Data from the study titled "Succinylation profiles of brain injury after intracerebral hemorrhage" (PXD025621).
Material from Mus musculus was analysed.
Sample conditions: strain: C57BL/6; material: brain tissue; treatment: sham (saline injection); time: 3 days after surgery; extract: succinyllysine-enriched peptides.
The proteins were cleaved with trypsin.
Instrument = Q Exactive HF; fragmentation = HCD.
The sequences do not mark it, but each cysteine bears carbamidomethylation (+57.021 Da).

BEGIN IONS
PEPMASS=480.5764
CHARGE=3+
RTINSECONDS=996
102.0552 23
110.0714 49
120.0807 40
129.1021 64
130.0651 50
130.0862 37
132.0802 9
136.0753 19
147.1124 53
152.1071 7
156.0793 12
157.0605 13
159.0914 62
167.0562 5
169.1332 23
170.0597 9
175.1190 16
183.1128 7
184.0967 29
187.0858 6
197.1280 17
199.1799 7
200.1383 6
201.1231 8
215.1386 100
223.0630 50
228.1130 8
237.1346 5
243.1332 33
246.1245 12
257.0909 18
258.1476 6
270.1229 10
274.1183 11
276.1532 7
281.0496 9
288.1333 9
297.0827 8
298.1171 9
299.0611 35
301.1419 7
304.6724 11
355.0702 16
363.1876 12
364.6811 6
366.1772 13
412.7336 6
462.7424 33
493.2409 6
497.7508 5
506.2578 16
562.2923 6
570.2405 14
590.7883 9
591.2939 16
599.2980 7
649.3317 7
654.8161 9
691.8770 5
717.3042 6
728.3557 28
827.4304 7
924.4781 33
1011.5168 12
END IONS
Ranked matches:
1. LEWSPVHK[Succinyl]SEK - 0.99
Mods: succinylation on K8
Calculated mass: 1438.7092 Da
Error: -1.3 ppm
Share of listed intensity explained: 60%
Bond coverage: 9 of 10
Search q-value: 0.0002
Source protein: V-type proton ATPase subunit H (Atp6v1h, Q8BVE3)
Location: 364-374
Protein's organism: Mus musculus
Measured neutral mass: 1438.707 Da
Ions assigned: Imm-E at 102.0552, Imm-H at 110.0714, y1-H2O at 129.1021, y1-NH3 at 130.0862, y1 at 147.1124, Imm-W at 159.0914, internal-PV-CO at 169.1332, internal-PV at 197.1280, a2 at 215.1386, internal-VH at 237.1346, b2 at 243.1332, internal-WS-CO at 246.1245, y2-H2O at 258.1476, internal-WS at 274.1183, y2 at 276.1532, y3 at 363.1876, y5^2 at 364.6811, internal-HK[Succinyl] at 366.1772, y7^2 at 462.7424, y8^2 at 506.2578, y9-NH3^2 at 590.7883, y4 at 591.2939, y9^2 at 599.2980, internal-PVHK[Succinyl]S at 649.3317, y10-H2O^2 at 654.8161, y5 at 728.3557, y6 at 827.4304, y7 at 924.4781, y8 at 1011.5168